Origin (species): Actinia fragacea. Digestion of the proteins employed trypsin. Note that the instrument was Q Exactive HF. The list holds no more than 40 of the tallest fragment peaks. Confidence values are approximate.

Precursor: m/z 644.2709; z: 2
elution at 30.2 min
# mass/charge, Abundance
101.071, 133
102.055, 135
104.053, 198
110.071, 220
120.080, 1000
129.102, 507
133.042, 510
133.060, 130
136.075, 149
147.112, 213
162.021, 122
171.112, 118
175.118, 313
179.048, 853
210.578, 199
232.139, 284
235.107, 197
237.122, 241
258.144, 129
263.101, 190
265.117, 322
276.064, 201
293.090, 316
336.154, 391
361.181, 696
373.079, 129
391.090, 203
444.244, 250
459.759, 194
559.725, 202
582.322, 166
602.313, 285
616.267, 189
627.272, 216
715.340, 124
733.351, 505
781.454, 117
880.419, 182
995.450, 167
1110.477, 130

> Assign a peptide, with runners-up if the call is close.
KVTDSAMFDNC[+57.0215] (99%)

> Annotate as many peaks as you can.
y1 179.048, y2 293.090, b4 444.244, b6 602.313, b7 733.351, b8 880.419, b9 995.450, y2-NH3 276.064, y3-NH3 391.090, b7-H2O 715.340, imm. M 104.053, imm. F 120.080, imm. C(cam) 133.042

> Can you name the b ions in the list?
b4, b6, b7, b8 and b9.